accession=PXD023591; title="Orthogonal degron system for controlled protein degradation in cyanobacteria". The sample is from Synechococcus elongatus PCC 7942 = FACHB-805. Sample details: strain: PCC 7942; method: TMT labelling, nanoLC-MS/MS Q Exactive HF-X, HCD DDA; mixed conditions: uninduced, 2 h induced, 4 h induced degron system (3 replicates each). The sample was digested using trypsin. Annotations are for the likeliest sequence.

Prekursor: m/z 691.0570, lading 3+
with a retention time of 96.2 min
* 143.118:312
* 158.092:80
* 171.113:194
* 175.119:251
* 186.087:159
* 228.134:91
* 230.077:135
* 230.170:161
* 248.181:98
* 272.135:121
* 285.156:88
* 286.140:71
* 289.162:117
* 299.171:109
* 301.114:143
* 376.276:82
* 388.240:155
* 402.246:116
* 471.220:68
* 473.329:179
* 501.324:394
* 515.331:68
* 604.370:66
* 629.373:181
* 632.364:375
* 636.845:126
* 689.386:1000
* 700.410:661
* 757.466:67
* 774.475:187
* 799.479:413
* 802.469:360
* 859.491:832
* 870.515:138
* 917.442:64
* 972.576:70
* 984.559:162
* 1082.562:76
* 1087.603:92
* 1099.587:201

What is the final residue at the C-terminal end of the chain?
R = arginine.

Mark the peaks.
| m/z | ion |
|---|---|
| 143.118 | int. GL-CO |
| 158.092 | y1-NH3 |
| 171.113 | int. GL |
| 175.119 | y1 |
| 186.087 | int. NA |
| 228.134 | int. NL |
| 230.077 | int. DN |
| 230.170 | tag ion |
| 272.135 | y2-NH3 |
| 285.156 | int. NAV |
| 286.140 | int. GID |
| 289.162 | y2 |
| 299.171 | int. ANL |
| 301.114 | int. DNA |
| 388.240 | b2 |
| 402.246 | y3 |
| 473.329 | a3 |
| 501.324 | b3 |
| 515.331 | y4 |
| 604.370 | a4 |
| 629.373 | y5 |
| 632.364 | b4 |
| 689.386 | b5 |
| 700.410 | y6 |
| 774.475 | a6 |
| 799.479 | y7 |
| 802.469 | b6 |
| 859.491 | b7 |
| 870.515 | y8 |
| 972.576 | b8 |
| 984.559 | y9 |
| 1082.562 | y10-NH3 |
| 1087.603 | b9 |
| 1099.587 | y10 |

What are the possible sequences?
[+229.1629]-GTLMGLGIDNAVANLLNR
Chance of being right: 99%

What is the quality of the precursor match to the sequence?
The deviation from the calculated m/z of 691.0559 is +1.6 ppm.

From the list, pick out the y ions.
y1, y2, y3, y4, y5, y6, y7, y8, y9 and y10.

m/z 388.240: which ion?
m/z 388.240 is assigned as b2, that is, the first 2 residues (GT), charge 1+.